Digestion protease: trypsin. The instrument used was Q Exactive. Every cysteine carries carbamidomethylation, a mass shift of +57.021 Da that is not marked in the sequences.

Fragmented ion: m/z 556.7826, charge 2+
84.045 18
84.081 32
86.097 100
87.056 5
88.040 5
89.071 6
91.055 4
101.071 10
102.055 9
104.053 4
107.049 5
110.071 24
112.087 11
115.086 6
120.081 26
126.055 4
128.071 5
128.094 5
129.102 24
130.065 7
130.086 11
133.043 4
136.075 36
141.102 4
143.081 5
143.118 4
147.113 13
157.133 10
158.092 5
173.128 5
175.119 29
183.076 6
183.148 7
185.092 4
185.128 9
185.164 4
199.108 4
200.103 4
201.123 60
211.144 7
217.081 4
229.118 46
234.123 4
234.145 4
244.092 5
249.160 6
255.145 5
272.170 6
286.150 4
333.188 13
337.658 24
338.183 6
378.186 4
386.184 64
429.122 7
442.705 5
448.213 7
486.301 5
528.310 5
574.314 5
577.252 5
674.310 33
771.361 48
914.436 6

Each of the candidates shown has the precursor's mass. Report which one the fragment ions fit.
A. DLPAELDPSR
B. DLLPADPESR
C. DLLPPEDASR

(C)
Tally of matched b and y ions: 2 for A, 6 for B and 9 for C.

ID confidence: 0.99
Peak annotations:
m/z 84.045: immonium E-H2O
m/z 86.097: immonium L/I
m/z 88.040: a1
m/z 102.055: immonium E
m/z 112.087: immonium R-NH3
m/z 158.092: y1-NH3
m/z 175.119: y1
m/z 183.148: internal LP-CO
m/z 201.123: a2
m/z 211.144: internal LP
m/z 229.118: b2
m/z 333.188: y3
m/z 337.658: y6²⁺
m/z 386.184: y7²⁺
m/z 448.213: y4
m/z 577.252: y5
m/z 674.310: y6
m/z 771.361: y7